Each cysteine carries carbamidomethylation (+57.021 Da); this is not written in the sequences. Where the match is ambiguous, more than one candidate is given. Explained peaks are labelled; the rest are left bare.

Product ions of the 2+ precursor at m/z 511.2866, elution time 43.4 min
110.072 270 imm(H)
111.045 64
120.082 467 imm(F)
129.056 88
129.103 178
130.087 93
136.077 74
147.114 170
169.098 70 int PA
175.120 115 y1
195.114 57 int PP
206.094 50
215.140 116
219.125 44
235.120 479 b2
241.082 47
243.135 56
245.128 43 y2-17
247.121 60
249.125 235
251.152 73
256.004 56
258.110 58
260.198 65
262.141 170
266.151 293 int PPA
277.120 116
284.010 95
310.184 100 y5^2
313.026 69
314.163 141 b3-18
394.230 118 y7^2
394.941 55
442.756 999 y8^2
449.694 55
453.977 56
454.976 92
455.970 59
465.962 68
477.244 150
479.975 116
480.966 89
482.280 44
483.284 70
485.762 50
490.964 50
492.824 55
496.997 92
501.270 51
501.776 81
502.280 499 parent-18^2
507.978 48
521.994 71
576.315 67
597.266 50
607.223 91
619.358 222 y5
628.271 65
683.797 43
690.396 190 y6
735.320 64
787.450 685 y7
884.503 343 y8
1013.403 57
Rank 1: HPPAPFISR, secure
Modifications: none
Molecular formula: C48H72N14O11
Cleavages seen: 5 of 8
Protein: Cytochrome P450 4F12 (CYP4F12, Q9HCS2)
Position in protein: 392-400
Protein's organism: Homo sapiens
Order taken from the database: P5-S8

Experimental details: Derived from Homo sapiens. MS/MS fragmentation: HCD.